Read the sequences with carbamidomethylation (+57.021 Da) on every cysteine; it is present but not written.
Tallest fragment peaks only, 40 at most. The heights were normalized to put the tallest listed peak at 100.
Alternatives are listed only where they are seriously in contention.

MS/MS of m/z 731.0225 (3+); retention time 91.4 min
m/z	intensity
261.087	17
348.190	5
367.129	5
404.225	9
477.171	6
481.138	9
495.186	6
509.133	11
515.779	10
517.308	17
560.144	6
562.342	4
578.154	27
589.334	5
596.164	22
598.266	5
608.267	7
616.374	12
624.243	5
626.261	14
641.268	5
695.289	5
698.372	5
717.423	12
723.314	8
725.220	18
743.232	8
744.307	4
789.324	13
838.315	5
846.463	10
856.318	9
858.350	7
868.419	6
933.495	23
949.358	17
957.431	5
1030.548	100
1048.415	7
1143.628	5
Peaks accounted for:
- b(2), 261.087
- y(4), 404.225
- y(10)(2+), 515.779
- y(5), 517.308
- a(5), 598.266
- y(6), 616.374
- b(5), 626.261
- y(7), 717.423
- b(6), 789.324
- y(8), 846.463
- y(9), 933.495
- b(7), 949.358
- y(10), 1030.548
- b(8), 1048.415
- y(11), 1143.628
Peptide call: MEFFAYCVLPSETVLAASR, 99%
Calculated monoisotopic mass: 2190.0489 Da
Error: -1.5 ppm
Backbone bonds with an ion: 12 of 18
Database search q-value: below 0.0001
Order not fixed by the main ion series: M1-E2, F3-A5, A16-R19

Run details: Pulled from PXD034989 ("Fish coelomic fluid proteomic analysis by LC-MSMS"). The study characterises the proteome of rainbow trout coelomic fluid and looks for proteins that explain why salmonid eggs stay viable after ovulation. Coelomic fluid from three salmonid species was compared with ovarian fluid from non-salmonid fishes. Rainbow trout coelomic fluid was also fractionated by gel filtration and anion exchange, and the fractions that preserved egg viability were analysed. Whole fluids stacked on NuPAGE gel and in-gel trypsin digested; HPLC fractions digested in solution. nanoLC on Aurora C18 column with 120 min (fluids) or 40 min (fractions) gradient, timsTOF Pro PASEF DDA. The proteins had been digested by trypsin. What were the spectra measured on? timsTOF Pro.